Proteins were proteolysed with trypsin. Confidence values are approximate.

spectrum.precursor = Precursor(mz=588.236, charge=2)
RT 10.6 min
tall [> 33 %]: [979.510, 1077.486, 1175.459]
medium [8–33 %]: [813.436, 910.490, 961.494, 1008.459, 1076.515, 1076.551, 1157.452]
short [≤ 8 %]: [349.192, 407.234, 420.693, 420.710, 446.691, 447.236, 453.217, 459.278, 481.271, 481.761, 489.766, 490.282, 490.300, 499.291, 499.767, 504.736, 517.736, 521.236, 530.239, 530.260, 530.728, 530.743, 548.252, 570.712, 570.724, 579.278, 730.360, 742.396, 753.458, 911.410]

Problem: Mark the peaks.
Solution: 459.28 -> y3 +RQR, 420.69 -> y6^2+ +S(+79.97)VD, 911.41 -> y7 +A, 1008.46 -> y8 +P, 504.74 -> y8^2+, 742.40 -> y6-H3PO4, 813.44 -> y7-H3PO4, 910.49 -> y8-H3PO4, 1175.46 -> prec

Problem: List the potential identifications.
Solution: S(+79.97)PAS(+79.97)VDRQR (0.99)

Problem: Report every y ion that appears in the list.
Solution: y3, y6, y7 and y8.

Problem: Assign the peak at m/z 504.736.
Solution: mz=504.736; ion=y8^2+; description=the last 8 residues (PASVDRQR), charge 2+

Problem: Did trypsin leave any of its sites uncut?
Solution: The sequence shows 1: after R7.